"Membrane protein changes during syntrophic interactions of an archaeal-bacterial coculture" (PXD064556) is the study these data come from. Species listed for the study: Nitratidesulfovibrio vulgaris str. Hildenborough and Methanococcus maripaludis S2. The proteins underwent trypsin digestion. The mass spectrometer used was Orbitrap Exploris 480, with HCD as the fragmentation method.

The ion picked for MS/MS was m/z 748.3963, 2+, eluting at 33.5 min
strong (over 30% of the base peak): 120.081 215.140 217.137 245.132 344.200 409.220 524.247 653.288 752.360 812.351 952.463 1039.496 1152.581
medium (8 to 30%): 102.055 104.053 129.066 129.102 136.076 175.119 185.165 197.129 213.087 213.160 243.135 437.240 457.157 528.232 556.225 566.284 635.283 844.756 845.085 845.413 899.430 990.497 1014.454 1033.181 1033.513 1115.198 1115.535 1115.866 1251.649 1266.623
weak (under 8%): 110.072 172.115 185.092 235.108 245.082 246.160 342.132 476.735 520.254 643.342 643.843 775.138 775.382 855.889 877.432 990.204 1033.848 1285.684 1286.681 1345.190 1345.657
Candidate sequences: {"MIVISPSDYLETK": 0.90}
Modified residues: none
Chemical formula: C67H110N14O22S
Monoisotopic mass: 1494.7640 Da
Organism: Methanococcus maripaludis
Observed mass: 1494.778 Da
Order not shown by the fragments: M1-I2, P6-K13
Ions assigned: 1039.496 is y9 | 952.463 is y8 | 245.132 is b2 | 217.137 is a2 | 344.200 is b3 | 1152.581 is y10 | 1251.649 is y11 | 104.053 is M immonium | 129.102 is y1-18 | 102.055 is E immonium | 136.076 is Y immonium | 476.735 is y8^2 | 520.254 is y9^2